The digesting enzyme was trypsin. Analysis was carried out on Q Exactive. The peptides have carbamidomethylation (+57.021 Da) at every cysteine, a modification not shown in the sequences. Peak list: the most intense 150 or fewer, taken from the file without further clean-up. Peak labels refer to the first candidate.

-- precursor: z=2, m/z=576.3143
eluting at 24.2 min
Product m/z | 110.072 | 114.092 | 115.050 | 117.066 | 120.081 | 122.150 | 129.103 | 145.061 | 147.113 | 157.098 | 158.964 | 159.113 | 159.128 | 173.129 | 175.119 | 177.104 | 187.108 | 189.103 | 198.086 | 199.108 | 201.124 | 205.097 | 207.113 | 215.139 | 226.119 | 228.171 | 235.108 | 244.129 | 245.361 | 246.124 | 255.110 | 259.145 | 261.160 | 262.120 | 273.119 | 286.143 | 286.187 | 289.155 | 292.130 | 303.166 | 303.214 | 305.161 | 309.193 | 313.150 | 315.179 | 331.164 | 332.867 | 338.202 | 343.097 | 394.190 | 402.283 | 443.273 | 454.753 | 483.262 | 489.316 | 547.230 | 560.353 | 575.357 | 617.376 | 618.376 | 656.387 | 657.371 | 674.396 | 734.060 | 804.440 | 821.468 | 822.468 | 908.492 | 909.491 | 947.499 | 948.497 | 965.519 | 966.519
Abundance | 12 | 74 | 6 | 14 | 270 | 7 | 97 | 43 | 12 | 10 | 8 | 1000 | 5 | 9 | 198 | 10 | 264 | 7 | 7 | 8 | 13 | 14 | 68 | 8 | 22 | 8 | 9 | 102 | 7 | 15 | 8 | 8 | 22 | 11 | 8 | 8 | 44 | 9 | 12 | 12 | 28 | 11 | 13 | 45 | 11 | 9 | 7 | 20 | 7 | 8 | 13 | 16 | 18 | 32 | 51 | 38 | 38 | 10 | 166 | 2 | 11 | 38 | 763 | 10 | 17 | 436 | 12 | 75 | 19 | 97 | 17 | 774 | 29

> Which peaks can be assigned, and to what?
mz,ion
175.119,y1
303.214,y2
402.283,y3
489.316,y4
560.353,y5
617.376,y6
309.193,y6^2
674.396,y7
821.468,y8
908.492,y9
454.753,y9^2
965.519,y10
483.262,y10^2
187.108,b2
244.129,b3
331.164,b4
286.187,y2-NH3
656.387,y7-H2O
657.371,y7-NH3
804.440,y8-NH3
947.499,y10-H2O
226.119,b3-H2O
313.150,b4-H2O
159.113,a2
303.166,a4
115.050,internal GG
117.066,internal GS-CO
129.103,internal VG-CO
145.061,internal GS
157.098,internal VG
177.104,internal FG-CO
205.097,internal FG
207.113,internal SF-CO
228.171,internal VK
235.108,internal SF
262.120,internal FGG
273.119,internal GGAS
292.130,internal GSF
120.081,F immonium
618.376,y6 isotope
822.468,y8 isotope
909.491,y9 isotope
948.497,y10-H2O isotope
966.519,y10 isotope

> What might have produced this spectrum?
SVGSFGGASVKR (high, 99%)

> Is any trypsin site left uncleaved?
The count is 1, after K11.

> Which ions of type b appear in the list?
b2, b3 and b4.

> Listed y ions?
y1, y2, y3, y4, y5, y6, y7, y8, y9 and y10.

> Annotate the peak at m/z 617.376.
m/z 617.376 represents y6, namely the last 6 residues (GASVKR), charge 1+.